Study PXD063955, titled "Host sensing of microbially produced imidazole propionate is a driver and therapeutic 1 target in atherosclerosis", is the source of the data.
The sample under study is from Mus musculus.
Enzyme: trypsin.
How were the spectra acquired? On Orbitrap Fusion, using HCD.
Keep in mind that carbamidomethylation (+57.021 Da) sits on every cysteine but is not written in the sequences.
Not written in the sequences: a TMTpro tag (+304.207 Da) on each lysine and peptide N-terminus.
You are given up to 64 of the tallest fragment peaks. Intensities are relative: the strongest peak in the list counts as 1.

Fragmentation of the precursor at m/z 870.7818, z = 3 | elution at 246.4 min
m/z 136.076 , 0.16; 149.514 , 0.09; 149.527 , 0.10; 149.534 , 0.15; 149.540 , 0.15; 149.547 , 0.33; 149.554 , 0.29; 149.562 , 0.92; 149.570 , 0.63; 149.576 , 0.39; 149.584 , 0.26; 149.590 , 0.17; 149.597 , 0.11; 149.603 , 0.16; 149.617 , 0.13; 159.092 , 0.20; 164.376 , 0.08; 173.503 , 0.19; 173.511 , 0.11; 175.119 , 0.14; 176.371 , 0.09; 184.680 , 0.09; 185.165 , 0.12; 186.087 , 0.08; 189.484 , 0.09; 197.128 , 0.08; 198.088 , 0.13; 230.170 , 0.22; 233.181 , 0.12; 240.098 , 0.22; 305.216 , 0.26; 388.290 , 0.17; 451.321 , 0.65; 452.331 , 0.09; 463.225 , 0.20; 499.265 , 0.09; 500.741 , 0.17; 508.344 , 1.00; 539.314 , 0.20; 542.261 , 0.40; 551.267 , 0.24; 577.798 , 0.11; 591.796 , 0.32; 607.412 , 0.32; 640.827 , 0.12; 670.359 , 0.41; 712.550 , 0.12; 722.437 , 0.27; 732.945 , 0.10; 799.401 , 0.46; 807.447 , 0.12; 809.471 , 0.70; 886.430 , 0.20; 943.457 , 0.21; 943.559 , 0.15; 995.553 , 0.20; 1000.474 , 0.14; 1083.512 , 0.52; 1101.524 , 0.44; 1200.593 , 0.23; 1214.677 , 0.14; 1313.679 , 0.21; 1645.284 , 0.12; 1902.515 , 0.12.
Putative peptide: SFMESGGTVLSTNWSDVGK (0.99)
Mods: only the fixed ones
Monoisotopic mass: 2609.3292 Da
Mass error: -2.2 ppm
Matched intensity: 44%
Protein: Protein SGT1 homolog (Sugt1, Q9CX34)
Protein positions: 302-320
Taxon: Mus musculus
Precursor neutral mass: 2609.324 Da
Stretches of unproven order: S1-F2, S11-N13
Annotation: 159.092 is W immonium | 305.216 is tag ion | 451.321 is y1 | 508.344 is y2 | 539.314 is b2 | 607.412 is y3 | 640.827 is y9-NH3^2 | 670.359 is b3 | 722.437 is y4 | 799.401 is b4 | 809.471 is y5 | 886.430 is b5 | 943.457 is b6 | 995.553 is y6 | 1000.474 is b7 | 1083.512 is b8-H2O | 1101.524 is b8 | 1200.593 is b9 | 1313.679 is b10